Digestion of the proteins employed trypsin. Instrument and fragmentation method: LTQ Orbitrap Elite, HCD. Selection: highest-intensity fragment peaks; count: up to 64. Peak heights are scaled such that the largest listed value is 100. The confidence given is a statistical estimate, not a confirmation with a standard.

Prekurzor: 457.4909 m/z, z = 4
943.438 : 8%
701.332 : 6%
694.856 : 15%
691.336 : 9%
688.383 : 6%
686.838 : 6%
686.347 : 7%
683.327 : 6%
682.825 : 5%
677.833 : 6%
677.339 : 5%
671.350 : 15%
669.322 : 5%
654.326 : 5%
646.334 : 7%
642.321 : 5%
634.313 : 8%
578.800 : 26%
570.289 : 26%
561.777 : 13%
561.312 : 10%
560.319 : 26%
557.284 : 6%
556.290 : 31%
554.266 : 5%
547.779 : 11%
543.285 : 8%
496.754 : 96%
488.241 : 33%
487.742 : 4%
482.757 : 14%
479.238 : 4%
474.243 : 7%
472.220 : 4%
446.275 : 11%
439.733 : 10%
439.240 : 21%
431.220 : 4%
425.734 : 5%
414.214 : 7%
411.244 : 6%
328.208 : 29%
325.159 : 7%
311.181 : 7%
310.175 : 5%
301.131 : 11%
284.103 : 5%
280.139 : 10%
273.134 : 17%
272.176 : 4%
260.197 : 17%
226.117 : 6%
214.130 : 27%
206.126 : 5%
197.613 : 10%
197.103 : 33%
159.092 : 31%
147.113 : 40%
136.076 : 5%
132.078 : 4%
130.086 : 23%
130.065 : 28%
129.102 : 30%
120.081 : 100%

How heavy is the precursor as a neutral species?
1825.934 Da, from (m/z − 1.00728) × 4.

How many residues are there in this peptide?
15 residues long.

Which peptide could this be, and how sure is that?
* GRPQPGRENFQNWLK | 0.99

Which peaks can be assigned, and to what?
| m/z | ion |
|---|---|
| 120.08 | immonium F |
| 496.75 | b9²⁺ |
| 147.11 | y1 |
| 488.24 | b9-NH3²⁺ |
| 197.10 | b2-NH3 |
| 159.09 | immonium W |
| 129.10 | y1-H2O |
| 214.13 | b2 |
| 570.29 | b10²⁺ |
| 560.32 | y4 |
| 130.09 | y1-NH3 |
| 439.24 | b4 |
| 273.13 | int. NW-CO |
| 260.20 | y2 |
| 694.86 | y11²⁺ |
| 671.35 | y5-NH3 |
| 561.78 | b10-NH3²⁺ |
| 301.13 | int. NW |
| 446.28 | y3 |
| 439.73 | b8²⁺ |
| 691.34 | b12²⁺ |
| 543.29 | y4-NH3 |
| 634.31 | b11²⁺ |
| 646.33 | y10²⁺ |
| 414.21 | int. NWL |
| 311.18 | b3 |
| 686.35 | y11-NH3²⁺ |
| 688.38 | y5 |
| 683.33 | b12-NH3²⁺ iso1 |
| 226.12 | int. PQ |
| 411.24 | a4 |
| 701.33 | int. PGRENF |
| 554.27 | int. PGREN |
| 682.83 | b12-NH3²⁺ |
| 431.22 | y10³⁺ |

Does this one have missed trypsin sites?
Cleavage did not occur after R7; the total is 1.

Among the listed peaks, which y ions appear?
y1, y2, y3, y4, y5, y10 and y11.